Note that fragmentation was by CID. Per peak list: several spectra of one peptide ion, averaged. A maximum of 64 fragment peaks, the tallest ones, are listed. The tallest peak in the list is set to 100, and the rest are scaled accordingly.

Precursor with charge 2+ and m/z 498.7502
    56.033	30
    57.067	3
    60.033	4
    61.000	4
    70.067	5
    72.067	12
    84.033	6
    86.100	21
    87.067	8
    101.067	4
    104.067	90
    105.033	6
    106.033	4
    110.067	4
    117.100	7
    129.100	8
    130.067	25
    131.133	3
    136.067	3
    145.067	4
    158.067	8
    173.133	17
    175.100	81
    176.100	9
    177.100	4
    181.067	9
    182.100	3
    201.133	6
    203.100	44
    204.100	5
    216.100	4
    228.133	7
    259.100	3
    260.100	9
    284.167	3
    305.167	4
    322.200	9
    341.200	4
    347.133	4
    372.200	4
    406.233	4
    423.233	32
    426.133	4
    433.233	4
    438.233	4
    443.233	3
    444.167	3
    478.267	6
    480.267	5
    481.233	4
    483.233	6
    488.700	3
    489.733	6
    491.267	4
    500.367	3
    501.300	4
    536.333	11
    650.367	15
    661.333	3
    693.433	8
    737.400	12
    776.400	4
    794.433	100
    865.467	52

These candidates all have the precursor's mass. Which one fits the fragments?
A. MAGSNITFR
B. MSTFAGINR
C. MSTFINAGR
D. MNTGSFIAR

A - MAGSNITFR.

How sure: 99%
Assigned peaks:
- 322.200: y2
- 423.233: y3
- 536.333: y4
- 650.367: y5
- 737.400: y6
- 794.433: y7
- 865.467: y8
- 433.233: y8++
- 260.100: b3
- 347.133: b4
- 305.167: y2-NH3
- 776.400: y7-H2O
- 444.167: b5-NH3
- 489.733: p-H2O++
- 216.100: AGS internal
- 86.100: Imm-L/I